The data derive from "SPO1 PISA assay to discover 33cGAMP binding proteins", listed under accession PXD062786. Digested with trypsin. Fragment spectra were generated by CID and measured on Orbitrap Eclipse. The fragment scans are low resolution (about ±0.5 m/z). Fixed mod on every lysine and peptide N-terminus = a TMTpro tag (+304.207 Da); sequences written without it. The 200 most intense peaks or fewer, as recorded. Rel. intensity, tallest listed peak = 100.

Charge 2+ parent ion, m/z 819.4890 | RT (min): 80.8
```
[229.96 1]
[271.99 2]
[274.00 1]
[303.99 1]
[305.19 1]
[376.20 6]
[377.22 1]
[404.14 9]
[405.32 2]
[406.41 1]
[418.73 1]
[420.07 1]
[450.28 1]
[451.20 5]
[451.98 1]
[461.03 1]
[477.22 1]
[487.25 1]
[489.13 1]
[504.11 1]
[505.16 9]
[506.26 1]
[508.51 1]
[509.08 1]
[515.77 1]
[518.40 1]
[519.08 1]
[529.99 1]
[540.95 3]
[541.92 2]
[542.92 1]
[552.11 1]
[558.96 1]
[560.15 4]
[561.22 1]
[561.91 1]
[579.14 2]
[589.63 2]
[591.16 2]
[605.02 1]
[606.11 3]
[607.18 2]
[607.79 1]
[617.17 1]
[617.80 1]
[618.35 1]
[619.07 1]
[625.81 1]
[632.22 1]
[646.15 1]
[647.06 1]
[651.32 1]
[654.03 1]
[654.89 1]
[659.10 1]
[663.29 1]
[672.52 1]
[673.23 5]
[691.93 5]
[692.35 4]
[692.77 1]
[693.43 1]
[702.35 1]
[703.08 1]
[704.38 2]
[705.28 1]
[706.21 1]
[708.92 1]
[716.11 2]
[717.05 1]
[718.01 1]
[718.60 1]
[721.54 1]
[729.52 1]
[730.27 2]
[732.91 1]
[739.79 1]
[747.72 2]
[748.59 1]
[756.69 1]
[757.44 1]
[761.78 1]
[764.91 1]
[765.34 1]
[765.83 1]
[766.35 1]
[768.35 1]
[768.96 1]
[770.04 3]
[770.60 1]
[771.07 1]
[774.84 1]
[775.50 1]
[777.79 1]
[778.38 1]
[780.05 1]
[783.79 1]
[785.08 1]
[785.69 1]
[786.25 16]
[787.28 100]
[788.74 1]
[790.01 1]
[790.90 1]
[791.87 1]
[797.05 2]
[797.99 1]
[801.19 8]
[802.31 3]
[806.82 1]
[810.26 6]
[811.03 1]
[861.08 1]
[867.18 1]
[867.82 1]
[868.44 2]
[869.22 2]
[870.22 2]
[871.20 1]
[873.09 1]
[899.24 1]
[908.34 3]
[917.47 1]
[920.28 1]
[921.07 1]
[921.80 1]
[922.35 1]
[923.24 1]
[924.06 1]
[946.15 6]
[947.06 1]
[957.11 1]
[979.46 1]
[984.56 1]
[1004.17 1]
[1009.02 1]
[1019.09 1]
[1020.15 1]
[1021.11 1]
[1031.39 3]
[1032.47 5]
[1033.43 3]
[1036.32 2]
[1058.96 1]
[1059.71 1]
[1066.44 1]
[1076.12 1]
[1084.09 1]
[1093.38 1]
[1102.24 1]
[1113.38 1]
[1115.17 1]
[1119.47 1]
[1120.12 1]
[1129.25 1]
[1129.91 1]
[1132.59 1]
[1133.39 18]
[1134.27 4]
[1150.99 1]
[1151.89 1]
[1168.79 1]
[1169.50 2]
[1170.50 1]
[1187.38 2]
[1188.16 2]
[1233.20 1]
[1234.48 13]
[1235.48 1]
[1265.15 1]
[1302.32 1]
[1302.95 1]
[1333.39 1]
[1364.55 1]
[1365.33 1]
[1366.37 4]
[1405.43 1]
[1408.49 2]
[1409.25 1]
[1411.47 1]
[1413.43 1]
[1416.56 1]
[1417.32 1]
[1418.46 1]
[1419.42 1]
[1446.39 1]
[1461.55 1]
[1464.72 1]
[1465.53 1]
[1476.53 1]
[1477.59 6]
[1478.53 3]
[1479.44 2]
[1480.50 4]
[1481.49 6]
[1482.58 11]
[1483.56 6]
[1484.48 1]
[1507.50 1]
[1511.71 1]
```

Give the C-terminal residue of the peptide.
K = lysine.

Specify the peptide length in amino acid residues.
It has 10 residues.

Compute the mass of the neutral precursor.
Subtract 1.00728 from the m/z and multiply the result by 2: 1636.963 Da.

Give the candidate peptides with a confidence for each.
- VTPGATDIQK | 0.99

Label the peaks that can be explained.
451.20 (y1), 692.35 (y3), 908.34 (y5), 1133.39 (y8), 1234.48 (y9), 404.14 (b1), 505.16 (b2), 1187.38 (b9), 376.20 (a1), 1031.39 (a8), 810.26 (precursor-H2O(2+)), 405.32 (b1 M+1), 506.26 (b2 M+1), 1134.27 (y8 M+1), 1235.48 (y9 M+1)

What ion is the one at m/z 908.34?
At m/z 908.34: y5, corresponding to the last 5 residues (TDIQK), charge 1+.

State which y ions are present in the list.
y1, y3, y5, y8 and y9.